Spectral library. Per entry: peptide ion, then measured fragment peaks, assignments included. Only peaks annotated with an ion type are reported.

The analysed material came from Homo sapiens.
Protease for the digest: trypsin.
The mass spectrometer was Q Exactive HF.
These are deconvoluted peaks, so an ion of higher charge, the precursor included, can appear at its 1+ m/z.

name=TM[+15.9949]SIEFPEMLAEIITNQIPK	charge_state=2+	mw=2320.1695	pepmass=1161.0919
                 Mass    Relative intensity                   ion
              147.112                    70                    y1
              173.128                    93            int. SI-CO
              201.122                   150               int. SI
              227.103                   111               int. PE
              231.079                    65                b2-H2O
              235.074                   118     int. M[+15.9949]S
              243.108                    90               int. NQ
              244.165                   423                    y2
              249.090                   714                    b2
              272.124                   116              b3-CH4SO
              318.111                   475                b3-H2O
              330.164                    94              int. SIE
              336.122                   341                    b3
              344.155                   107              int. TNQ
              348.156                   107    int. M[+15.9949]SI
              356.194                    64              int. NQI
              358.142                   219              int. PEM
              421.210                   113                    a4
              431.194                   308                b4-H2O
              449.204                   101                    b4
              457.240                   187             int. ITNQ
              471.228                   126             int. PEML
              542.261                   155            int. PEMLA
              560.242                   167                b5-H2O
              578.252                   159                    b5
              599.349                   137                    y5
              671.303                   422           int. PEMLAE
              700.391                   217                    y6
              707.310                   100                b6-H2O
              813.477                   225                    y7
              926.566                    90                    y8
             1055.596                    84                    y9
             1126.640                   178                   y10
             1239.727                    73                   y11
             1579.823                    88               y14-NH3
             1596.874                  1000                   y14
             1743.920                   148                   y15
             1872.951                   102                   y16
END
Certainty: firm

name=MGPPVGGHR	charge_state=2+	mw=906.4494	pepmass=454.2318
                 Mass    Relative intensity                   ion
              155.081                    77               int. GP
              161.074                    19                    a2
              167.118                    17            int. PP-CO
              169.134                    79            int. PV-CO
              175.119                   152                    y1
              189.069                    42                    b2
              195.113                    19               int. PP
              197.129                    39               int. PV
              286.121                    78                    b3
              369.198                    23                    y3
              409.193                    36                y4-NH3
              426.221                   228                    y4
              448.228                    20            int. PVGGH
              508.260                    19                y5-NH3
              525.290                   186                    y5
              605.316                    62                y6-NH3
              622.342                  1000                    y6
              702.374                    19                y7-NH3
              719.396                   250                    y7
              776.418                   129                    y8
END
Certainty: firm